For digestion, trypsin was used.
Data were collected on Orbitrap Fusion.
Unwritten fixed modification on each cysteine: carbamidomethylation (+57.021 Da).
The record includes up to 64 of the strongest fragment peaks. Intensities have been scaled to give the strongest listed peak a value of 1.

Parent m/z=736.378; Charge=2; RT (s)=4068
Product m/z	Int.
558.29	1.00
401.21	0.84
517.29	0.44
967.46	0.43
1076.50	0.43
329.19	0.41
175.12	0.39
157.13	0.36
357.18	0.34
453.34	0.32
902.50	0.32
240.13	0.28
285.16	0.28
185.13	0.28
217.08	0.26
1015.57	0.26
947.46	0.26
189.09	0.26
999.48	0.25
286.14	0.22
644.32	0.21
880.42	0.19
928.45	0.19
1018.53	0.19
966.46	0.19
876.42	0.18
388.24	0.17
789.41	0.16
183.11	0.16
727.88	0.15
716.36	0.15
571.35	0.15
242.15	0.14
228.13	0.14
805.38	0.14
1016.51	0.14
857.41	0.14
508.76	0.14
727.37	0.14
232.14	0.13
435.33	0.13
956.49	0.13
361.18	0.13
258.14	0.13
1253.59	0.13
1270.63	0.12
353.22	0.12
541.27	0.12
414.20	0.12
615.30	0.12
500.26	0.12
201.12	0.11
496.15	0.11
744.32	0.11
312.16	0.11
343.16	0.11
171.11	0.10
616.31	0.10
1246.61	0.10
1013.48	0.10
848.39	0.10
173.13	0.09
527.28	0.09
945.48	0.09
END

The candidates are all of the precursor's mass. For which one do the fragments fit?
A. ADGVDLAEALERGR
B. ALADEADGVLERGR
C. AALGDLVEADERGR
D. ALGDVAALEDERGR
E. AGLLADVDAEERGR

D. Number of matched b and y ions: 5 for A, 6 for B, 4 for C, 13 for D and 5 for E.

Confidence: 99%
Peak annotations:
157.13 a2
175.12 y1
185.13 b2
232.14 y2
242.15 b3
286.14 internal LGD
343.16 internal GDVA
357.18 b4
388.24 y3
500.26 y4-NH3
508.76 y9^2
517.29 y4
527.28 b6
558.29 y10^2
644.32 y12^2
727.37 prec-H2O^2
727.88 prec-H2O^2 iso1
744.32 y6-NH3
857.41 y7-NH3
928.45 y8-NH3
945.48 y8
999.48 y9-NH3
1016.51 y9
Likely interfering peptide: VTEKILENATNLK (2+, m/z 736.92): b2 201.12, b5 571.35, y7 789.41, y8 902.50, y9 1015.57